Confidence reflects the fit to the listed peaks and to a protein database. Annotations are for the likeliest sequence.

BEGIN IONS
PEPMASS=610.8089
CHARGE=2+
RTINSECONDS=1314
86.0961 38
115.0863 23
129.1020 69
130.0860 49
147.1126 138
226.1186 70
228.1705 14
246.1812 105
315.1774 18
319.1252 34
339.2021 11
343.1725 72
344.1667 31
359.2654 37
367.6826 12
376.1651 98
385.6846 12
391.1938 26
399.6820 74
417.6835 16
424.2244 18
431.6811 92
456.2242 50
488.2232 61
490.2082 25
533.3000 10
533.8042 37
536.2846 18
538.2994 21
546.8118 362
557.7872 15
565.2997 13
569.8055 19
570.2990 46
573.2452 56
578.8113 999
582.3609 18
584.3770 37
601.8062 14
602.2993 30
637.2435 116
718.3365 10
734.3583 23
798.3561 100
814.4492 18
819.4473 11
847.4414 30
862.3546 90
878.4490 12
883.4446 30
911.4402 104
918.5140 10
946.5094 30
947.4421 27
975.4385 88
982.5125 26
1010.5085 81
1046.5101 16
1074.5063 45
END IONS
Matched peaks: 86.0961 immonium L/I, 129.1020 y(1)-H2O, 130.0860 y(1)-NH3, 147.1126 y(1), 228.1705 y(2)-H2O, 246.1812 y(2), 315.1774 a(3), 319.1252 b(5)++, 339.2021 internal PQL, 343.1725 b(3), 359.2654 y(3), 431.6811 b(7)++, 488.2232 b(8)++, 490.2082 b(4), 573.2452 b(5)-CH4SO, 578.8113 parent-CH4SO++, 584.3770 y(5), 601.8062 parent-H2O++, 602.2993 parent-NH3++, 637.2435 b(5), 798.3561 b(7)-CH4SO, 814.4492 y(7)-CH4SO, 862.3546 b(7), 878.4490 y(7), 911.4402 b(8)-CH4SO, 947.4421 a(8), 975.4385 b(8), 1010.5085 b(9)-CH4SO, 1046.5101 y(9)-H2O, 1074.5063 b(9)
Putative peptide: RADM[Oxidation]M[Oxidation]PQLVK
Probability: 0.99
Molecular formula: C50H89N15O16S2; Theoretical neutral mass: 1219.6053 Da; Precursor mass error: -1.7 ppm; Matched intensity: 69%; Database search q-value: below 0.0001; Residues the ladder does not order: R1-D3, P6-Q7

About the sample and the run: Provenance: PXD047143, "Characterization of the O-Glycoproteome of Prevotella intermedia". Organism of origin: Prevotella intermedia ATCC 25611 = DSM 20706. Sample details: strain: ATCC 25611. Protease: trypsin. The measurements were made on Orbitrap Fusion Lumos.